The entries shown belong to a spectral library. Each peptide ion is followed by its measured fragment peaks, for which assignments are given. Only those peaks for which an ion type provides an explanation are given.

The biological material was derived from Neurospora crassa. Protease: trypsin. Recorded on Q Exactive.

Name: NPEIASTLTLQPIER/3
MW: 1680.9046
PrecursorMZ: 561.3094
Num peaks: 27
101.072 199 immonium Q
175.120 394 y1
183.150 156 internal PI-CO
187.145 197 internal TL-CO
197.129 121 internal TL-H2O
211.144 79 internal PI
212.104 190 b2
215.139 137 internal TL
227.103 164 internal PE
257.653 85 y4^2
304.163 84 y2
312.676 85 y5-H2O^2
340.188 122 internal PEI
341.147 176 b3
411.224 86 internal PEIA
417.250 91 y3
454.228 135 b4
497.273 125 y4-NH3
508.240 81 b5-NH3
514.300 999 y4
525.266 175 b5
624.350 95 y5-H2O
625.334 175 y5-NH3
642.360 239 y5
695.332 77 b7-H2O
755.445 152 y6
856.489 123 y7
Assignment confidence: secure, 99%